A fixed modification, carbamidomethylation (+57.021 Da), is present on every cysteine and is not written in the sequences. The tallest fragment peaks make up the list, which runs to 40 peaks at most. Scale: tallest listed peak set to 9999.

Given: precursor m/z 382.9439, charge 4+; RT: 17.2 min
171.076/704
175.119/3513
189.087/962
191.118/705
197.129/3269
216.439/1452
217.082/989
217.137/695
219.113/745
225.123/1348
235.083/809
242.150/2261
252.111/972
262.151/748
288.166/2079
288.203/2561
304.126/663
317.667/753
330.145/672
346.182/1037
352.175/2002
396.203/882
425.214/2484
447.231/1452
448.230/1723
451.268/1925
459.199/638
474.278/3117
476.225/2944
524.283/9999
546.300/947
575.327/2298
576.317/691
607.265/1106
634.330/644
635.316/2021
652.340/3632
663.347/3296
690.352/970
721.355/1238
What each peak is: y(4) 474.278, b(4)-H2O 476.225, y(5) 575.327, y(5) 2+ 288.166, b(2)-H2O 225.123, b(5)-H2O 607.265, y(6) 690.352, y(7) 2+ 396.203
Peptide: ELNHMLTDTGNRK
Assignment confidence: 90%
Other possibilities: none
Calculated mass: 1527.7464 Da
Share of listed intensity explained: 21%
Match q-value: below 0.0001
Protein match: Protein S100-A16 (S100A16, Q0VCM0)
Protein's organism: Bos taurus
Observed mass: 1527.746 Da
Order taken from the database: E1-L6, G10-K13

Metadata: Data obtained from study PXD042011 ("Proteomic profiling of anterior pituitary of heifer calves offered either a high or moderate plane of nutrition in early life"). Taxonomy: Bos taurus. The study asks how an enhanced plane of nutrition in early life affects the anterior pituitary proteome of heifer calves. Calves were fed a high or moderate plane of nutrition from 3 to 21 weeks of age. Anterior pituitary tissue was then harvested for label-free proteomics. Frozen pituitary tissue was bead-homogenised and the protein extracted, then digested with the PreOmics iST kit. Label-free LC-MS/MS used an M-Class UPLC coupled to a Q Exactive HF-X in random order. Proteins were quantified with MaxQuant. Proteolysis was carried out with trypsin. Peptide fragmentation: HCD.